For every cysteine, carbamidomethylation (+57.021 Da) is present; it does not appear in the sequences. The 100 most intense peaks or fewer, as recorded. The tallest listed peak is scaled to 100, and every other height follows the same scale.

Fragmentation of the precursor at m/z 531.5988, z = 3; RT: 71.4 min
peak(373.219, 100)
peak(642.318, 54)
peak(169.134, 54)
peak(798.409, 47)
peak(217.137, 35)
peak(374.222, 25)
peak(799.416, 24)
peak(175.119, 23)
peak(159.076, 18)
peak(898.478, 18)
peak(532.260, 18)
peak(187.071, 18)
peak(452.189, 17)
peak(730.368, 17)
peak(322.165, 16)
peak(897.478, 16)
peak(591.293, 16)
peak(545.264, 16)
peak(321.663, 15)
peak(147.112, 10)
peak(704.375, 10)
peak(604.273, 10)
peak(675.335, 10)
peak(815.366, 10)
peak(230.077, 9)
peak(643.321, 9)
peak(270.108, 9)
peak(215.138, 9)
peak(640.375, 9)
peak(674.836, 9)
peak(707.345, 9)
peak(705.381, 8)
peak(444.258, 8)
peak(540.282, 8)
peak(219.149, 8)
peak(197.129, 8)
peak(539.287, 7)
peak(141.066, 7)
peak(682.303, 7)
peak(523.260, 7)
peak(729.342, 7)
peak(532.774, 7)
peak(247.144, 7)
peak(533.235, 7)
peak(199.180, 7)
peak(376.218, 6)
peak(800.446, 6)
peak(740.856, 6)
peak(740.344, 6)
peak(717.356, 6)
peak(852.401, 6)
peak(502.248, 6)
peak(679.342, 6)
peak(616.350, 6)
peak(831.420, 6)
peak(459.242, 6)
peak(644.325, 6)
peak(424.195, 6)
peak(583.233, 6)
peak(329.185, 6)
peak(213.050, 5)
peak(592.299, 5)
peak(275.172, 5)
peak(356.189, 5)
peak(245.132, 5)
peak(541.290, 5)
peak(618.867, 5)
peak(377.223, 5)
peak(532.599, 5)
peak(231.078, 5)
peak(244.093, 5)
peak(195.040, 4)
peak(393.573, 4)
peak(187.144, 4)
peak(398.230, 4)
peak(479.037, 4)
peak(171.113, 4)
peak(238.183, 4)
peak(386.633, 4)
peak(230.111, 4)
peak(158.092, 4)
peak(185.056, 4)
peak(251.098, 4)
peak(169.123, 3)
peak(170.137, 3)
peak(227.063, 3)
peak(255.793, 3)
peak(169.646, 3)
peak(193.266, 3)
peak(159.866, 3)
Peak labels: y1-NH3 = 158.092 | y1 = 175.119 | a2 = 217.137 | b2 = 245.132 | PGD internal = 270.108 | y6++ = 321.663 | y3-NH3 = 356.189 | y3 = 373.219 | y3 M+1 = 374.222 | DQAH internal = 452.189 | y5 = 545.264 | y6 = 642.318 | y6 M+1 = 643.321 | y6 M+2 = 644.325 | y13++ = 674.836 | y13++ M+1 = 675.335 | y8 = 798.409 | y8 M+1 = 799.416 | b8 = 852.401 | y9 = 897.478 | y9 M+1 = 898.478
Peptide candidates:
1. LMDQAHVGVPGDPTR	0.99
Modifications: none; Elemental formula: C67H109N21O22S; Explained intensity: 46%; Protein's organism: Bdellovibrio bacteriovorus
Probable second peptide in the scan: GEGLLM(ox)APTR, 2+, precursor 530.78. Ions: b2 = 187.071 | b3 = 244.093 | y4 = 444.258 | y5 = 591.293 | y6 = 704.375

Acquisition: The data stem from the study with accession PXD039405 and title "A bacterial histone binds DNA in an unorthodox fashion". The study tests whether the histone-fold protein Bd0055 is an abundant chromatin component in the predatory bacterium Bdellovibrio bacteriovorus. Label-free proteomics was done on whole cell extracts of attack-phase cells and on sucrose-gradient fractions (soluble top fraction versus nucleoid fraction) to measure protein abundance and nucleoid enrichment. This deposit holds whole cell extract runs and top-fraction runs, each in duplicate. Sample details: organism: Bdellovibrio bacteriovorus; material: cells; extract: whole cell extract; method: Q Exactive, HCD, 120 min gradient. The peptides come from proteins digested with trypsin. Dissociation method: HCD.